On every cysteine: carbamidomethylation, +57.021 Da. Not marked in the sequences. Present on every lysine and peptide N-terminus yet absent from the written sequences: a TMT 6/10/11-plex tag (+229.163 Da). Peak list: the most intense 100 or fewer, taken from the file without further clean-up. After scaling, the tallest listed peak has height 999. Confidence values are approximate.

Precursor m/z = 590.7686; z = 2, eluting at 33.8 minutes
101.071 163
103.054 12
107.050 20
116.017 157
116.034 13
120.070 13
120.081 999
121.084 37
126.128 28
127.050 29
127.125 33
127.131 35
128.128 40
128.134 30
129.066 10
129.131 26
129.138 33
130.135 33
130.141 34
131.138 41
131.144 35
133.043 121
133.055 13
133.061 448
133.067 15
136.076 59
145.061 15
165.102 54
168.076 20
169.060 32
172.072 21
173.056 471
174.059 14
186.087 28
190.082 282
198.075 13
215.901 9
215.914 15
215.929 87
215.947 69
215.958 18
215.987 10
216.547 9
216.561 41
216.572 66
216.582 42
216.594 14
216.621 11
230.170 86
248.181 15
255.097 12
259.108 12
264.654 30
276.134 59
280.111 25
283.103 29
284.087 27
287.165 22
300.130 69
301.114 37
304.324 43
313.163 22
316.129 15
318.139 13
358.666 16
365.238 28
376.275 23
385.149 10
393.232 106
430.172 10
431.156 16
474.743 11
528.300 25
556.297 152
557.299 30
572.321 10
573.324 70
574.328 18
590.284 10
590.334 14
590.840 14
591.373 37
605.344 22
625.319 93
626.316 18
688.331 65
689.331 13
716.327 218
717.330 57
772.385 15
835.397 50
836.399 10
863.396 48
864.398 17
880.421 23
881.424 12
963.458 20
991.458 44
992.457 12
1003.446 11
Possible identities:
1) YYCFQGN (confident)
PTMs: only the fixed ones
Molecular formula: C51[13C]4H74N11[15N]O15S
Calculated mass: 1179.5222 Da
Precursor mass error: +0.4 ppm
Intensity explained: 74%
Bond coverage: 6 of 6
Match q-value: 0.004
Protein's organism: Homo sapiens
Neutral mass: 1179.523 Da
Peptide ends: one end was not made by the enzyme
Order taken from the database: none
Labelled peaks:
mz,ion
133.061,y(1)
190.082,y(2)
318.139,y(3)
393.232,b(1)
556.297,b(2)
716.327,b(3)
863.396,b(4)
991.458,b(5)
116.034,y(1)-NH3
172.072,y(2)-H2O
173.056,y(2)-NH3
300.130,y(3)-H2O
301.114,y(3)-NH3
365.238,a(1)
528.300,a(2)
688.331,a(3)
835.397,a(4)
963.458,a(5)
186.087,QG internal
276.134,FQ internal
101.071,immonium Q
120.081,immonium F
133.043,immonium C(cam)
136.076,immonium Y
230.170,intact tag
126.128,reporter ion
127.125,reporter ion
127.131,reporter ion
128.128,reporter ion
128.134,reporter ion
129.131,reporter ion
129.138,reporter ion
130.135,reporter ion
130.141,reporter ion
131.138,reporter ion
131.144,reporter ion
121.084,immonium F isotope
174.059,y(2)-NH3 isotope
557.299,b(2) isotope
689.331,a(3) isotope
717.330,b(3) isotope
836.399,a(4) isotope
864.398,b(4) isotope
992.457,b(5) isotope

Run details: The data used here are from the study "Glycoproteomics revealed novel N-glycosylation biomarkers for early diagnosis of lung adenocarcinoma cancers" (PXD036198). Organism: Homo sapiens. The study asked whether plasma protein N-glycosylation sites can serve as biomarkers for early diagnosis of lung adenocarcinoma. Plasma from stage I lung adenocarcinoma patients and healthy controls was TMT-labelled, enriched for N-glycopeptides and analysed by LC-MS/MS. Only a few fraction runs of one multiplexed set are deposited here. Plasma digested with trypsin, TMT 10plex labelled, high-pH fractionated, HILIC N-glycopeptide enrichment, PNGase F deglycosylation, C18 desalting; nanoLC-MS/MS on Q Exactive HF-X, data-dependent HCD top 20. Sample conditions: material: blood plasma; extract: HILIC-enriched N-glycopeptides, deglycosylated with PNGase F; mixed groups: stage I lung adenocarcinoma and healthy controls. For digestion, trypsin was used. Fragmentation technique: HCD.